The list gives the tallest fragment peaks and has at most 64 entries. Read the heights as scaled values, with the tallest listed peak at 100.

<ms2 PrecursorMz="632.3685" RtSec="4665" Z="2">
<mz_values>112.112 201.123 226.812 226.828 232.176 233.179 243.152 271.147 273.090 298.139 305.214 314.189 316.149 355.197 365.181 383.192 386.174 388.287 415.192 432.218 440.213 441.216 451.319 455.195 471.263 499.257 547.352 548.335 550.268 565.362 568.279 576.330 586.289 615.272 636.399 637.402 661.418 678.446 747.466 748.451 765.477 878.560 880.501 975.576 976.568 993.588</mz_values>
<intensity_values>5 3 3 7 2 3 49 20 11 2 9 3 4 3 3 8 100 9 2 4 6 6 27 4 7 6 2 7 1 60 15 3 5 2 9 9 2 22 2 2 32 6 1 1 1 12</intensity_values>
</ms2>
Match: [Acetyl]-M[Oxidation]PVLSINK[TMTpro]
Match probability: 60%
Also possible: [Acetyl]-M[Oxidation]PVLSNIK[TMTpro] - 15%
Two adjacent residues could be the other way round.
Neutral mass: 1262.722 Da
Ion assignments, assuming the first: 386.174 = b3; 565.362 = y2; 765.477 = y4; 451.319 = y1; 678.446 = y3; 568.279 = b5-H2O; 305.214 = whole tag; 471.263 = a4; 548.335 = y2-NH3; 878.560 = y5; 499.257 = b4; 586.289 = b5; 201.123 = internal LS; 748.451 = y4-NH3; 747.466 = y4-H2O; 547.352 = y2-H2O; 661.418 = y3-NH3

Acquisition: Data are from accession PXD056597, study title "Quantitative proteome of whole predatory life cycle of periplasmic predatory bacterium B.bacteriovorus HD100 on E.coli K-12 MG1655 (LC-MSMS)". In terms of species, the sample is from Bdellovibrio bacteriovorus HD100. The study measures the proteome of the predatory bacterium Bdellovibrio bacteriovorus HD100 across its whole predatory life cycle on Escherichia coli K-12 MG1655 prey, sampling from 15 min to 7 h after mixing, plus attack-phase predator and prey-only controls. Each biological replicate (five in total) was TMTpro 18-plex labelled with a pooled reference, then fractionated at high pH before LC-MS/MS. Experimental condition: strain: HD100 and K-12 MG1655; material: cell pellet; genotype: wild type; medium: Ca/HEPES buffer. The proteins had been digested by trypsin. Instrument used: Orbitrap Fusion Lumos.